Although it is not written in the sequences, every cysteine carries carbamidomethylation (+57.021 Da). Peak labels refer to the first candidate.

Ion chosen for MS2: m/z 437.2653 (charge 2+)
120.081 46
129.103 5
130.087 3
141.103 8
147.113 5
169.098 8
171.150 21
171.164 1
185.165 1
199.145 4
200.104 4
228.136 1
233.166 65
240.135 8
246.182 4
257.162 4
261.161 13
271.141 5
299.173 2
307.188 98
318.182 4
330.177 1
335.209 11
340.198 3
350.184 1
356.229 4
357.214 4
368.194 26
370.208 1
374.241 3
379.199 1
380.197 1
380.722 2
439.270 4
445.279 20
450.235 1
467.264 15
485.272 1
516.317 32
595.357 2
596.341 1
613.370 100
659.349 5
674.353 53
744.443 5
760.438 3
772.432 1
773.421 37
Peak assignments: 613.370 y6, 307.188 y6++, 233.166 a2, 120.081 immonium F, 516.317 y5, 368.194 internal PAAQ, 445.279 y4, 467.264 internal PAAQV, 261.161 b2, 141.103 internal PA-CO, 240.135 internal PAA, 169.098 internal PA, 129.103 y1-H2O, 271.141 internal AAQ, 147.113 y1, 356.229 y3-H2O, 246.182 y2, 200.104 internal AQ, 357.214 y3-NH3, 130.087 y1-NH3, 760.438 y7, 374.241 y3, 299.173 internal AQV, 380.722 y7++, 370.208 internal AAQV, 596.341 y6-NH3, 228.136 internal QV
Possible identities: {"LFPAAQVK": "99%"}
Mods: none | Monoisotopic mass: 872.5120 Da | Mass error: +4.6 ppm | Cleavages seen: 7 of 7 | Protein match: Short-chain specific acyl-CoA dehydrogenase, mitochondrial (ACADS, P16219) | Taxon: Homo sapiens | Measured neutral mass: 872.516 Da

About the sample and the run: The sample derives from Homo sapiens. Fragmentation mode: HCD.